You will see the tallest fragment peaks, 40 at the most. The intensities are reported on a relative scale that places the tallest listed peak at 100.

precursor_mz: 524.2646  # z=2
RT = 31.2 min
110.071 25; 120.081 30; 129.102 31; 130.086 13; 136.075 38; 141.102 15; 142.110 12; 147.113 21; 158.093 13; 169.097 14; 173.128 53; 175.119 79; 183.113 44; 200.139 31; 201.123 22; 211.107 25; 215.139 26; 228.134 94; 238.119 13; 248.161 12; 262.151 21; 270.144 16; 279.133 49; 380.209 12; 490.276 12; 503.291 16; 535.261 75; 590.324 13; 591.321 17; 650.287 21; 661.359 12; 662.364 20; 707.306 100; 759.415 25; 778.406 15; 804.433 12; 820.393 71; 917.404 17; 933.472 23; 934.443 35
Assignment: INIGDSSWR
Reliability: near certain
Other contenders: none found
Formula: C45H70N14O15
Calculated monoisotopic mass: 1046.5145 Da
Precursor mass error: +0.1 ppm
Matched intensity: 47%
Bonds covered: 6 of 8
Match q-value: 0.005
Fragment matches: [(707.306, "y6"), (228.134, "b2"), (175.119, "y1"), (535.261, "y4"), (820.393, "y7"), (934.443, "y8"), (200.139, "a2"), (211.107, "b2-NH3"), (650.287, "y5"), (917.404, "y8-NH3"), (158.093, "y1-NH3")]

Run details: Enzymatic digestion was performed using trypsin. Run on Q Exactive, fragmented with HCD.